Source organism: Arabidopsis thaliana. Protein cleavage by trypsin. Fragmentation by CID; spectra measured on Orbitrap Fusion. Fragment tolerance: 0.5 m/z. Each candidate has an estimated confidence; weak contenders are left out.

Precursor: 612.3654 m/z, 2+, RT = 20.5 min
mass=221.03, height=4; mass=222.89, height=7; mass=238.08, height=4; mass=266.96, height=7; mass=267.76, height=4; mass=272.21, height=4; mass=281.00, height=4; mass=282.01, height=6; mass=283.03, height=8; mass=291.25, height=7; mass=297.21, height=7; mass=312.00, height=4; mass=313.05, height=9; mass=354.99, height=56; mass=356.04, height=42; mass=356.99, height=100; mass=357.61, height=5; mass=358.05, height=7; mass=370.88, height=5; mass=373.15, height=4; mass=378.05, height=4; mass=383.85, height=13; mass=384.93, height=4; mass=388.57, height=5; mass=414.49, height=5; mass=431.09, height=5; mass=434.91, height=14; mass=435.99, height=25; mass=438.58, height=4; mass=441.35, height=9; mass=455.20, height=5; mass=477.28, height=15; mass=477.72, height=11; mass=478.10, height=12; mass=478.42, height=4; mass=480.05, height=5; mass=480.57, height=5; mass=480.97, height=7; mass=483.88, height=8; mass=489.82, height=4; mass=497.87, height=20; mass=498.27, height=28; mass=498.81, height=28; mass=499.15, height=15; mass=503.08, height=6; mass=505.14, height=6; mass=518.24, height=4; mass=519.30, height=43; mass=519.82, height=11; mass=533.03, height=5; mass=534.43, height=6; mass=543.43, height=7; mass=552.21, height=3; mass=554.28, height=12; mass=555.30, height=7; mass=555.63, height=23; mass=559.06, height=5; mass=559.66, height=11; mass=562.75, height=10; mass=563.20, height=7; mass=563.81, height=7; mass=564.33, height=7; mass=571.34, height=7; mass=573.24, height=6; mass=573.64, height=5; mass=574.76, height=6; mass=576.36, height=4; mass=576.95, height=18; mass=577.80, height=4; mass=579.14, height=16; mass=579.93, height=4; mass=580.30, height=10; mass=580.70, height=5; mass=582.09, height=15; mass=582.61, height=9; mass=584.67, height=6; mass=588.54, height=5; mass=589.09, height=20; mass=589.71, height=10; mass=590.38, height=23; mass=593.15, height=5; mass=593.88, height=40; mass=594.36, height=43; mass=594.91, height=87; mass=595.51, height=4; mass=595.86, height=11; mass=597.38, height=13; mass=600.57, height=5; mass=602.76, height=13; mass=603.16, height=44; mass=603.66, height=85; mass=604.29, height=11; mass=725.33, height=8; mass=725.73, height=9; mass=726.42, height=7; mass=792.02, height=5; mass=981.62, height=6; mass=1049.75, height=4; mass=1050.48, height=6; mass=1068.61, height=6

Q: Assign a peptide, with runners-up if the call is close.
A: VSPSKTPVRPR
Probability correct: 95%

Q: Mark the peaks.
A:
- y2, 272.21
- y5++, 313.05
- y9++, 519.30
- y10++, 562.75
- b10, 1049.75
- p-H2O++, 603.66